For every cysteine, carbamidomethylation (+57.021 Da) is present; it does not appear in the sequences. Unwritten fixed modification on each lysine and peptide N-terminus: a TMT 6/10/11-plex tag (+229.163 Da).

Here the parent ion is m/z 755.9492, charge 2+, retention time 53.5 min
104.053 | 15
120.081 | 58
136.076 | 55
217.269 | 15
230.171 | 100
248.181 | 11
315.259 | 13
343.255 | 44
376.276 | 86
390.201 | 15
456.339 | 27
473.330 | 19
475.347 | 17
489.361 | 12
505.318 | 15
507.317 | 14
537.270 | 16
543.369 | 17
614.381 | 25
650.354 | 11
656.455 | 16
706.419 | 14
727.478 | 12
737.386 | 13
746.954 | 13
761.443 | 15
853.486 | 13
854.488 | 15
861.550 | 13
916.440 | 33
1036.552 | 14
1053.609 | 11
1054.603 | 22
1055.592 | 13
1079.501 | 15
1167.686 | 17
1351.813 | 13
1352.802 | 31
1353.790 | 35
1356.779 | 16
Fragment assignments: 376.276 y1; 475.347 y2; 390.201 b1; 537.270 b2; 650.354 b3; 737.386 b4; 1036.552 b6; 120.081 immonium F; 230.171 intact tag
Candidate: CFLSWLVK
How sure: 0.99
PTMs: only the fixed ones; Elemental formula: C67[13C]8H117N13[15N]2O15S; Calculated monoisotopic mass: 1509.8783 Da; Mass error: +3.6 ppm; From protein: Regulator of nonsense transcripts 1 (Upf1, A0A0U1RS25); Protein's organism: Rattus norvegicus; Order taken from the database: W5-L6

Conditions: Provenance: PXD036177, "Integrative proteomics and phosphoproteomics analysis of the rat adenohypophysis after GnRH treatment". The sample comes from Rattus norvegicus. Sample details: material: adenohypophysis; multiplexed conditions: negative control and GnRH (gonadorelin) treated. The protease here was trypsin. Spectra from Q Exactive HF, fragmentation method HCD.